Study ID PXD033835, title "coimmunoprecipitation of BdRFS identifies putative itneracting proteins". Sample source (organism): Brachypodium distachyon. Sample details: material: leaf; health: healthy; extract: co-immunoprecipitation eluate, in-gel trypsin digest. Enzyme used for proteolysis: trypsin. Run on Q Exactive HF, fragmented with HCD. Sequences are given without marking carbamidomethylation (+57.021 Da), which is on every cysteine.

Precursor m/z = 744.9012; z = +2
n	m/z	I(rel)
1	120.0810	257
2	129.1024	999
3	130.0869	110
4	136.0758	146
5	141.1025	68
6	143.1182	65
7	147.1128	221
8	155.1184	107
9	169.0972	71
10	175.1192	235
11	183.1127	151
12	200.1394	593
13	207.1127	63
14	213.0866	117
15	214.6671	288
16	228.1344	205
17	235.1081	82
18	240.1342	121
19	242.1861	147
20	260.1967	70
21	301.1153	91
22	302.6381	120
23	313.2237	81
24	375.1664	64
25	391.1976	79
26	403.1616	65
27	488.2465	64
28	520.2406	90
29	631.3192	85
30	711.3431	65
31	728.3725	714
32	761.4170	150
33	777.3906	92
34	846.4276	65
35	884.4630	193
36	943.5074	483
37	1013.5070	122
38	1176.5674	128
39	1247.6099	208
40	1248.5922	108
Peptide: LKAYEGVPPPFDR
Match confidence: almost certain, 99%
PTMs: none | Elemental formula: C70H105N17O19 | Theoretical neutral mass: 1487.7773 Da | Precursor error: +7.1 ppm | Intensity explained: 35% | Protein: 60S ribosomal protein L13a (LOC100846133, I1H4D4) | Protein positions: 107-119 | Observed mass: 1487.788 Da
Peak assignments: 175.1192: y1 +R, 631.3192: y5, 728.3725: y6 +P, 884.4630: y8 +GV, 1013.5070: y9 +E, 1176.5674: y10 +Y, 1247.6099: y11 +A, 242.1861: b2 +LK, 313.2237: b3 +A, 761.4170: b7, 711.3431: y6-NH3, 120.0810: imm(F), 136.0758: imm(Y)